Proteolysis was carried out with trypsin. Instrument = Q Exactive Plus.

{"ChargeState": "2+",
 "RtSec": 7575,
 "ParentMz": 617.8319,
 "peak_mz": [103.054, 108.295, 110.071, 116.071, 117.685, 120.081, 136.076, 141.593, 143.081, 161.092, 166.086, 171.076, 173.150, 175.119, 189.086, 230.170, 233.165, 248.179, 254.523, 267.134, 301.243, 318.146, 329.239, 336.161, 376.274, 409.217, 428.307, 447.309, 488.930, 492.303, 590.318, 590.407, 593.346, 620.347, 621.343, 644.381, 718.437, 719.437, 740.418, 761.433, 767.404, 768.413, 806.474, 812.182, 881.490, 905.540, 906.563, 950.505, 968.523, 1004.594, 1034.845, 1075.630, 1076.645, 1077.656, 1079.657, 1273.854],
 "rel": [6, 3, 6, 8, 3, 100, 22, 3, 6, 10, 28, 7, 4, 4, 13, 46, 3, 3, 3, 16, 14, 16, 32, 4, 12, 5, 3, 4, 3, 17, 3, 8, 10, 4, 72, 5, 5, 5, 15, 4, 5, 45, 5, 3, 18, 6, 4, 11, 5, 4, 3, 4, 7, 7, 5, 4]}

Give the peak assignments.
F immonium 120.081, b3 621.343, tag ion 230.170, b4 768.413, b1 329.239, y1 166.086, Y immonium 136.076, b5 881.490, b2 492.303, y2 267.134, a4 740.418, a1 301.243, int(ST) 189.086, int(ST-CO) 161.092, a3 593.346, int(ST-H2O) 171.076, b6 968.523

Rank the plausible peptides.
  [+229.1629]-VYEFLSTF (high)

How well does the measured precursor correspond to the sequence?
Theoretical m/z 617.8315; mass error +0.7 ppm.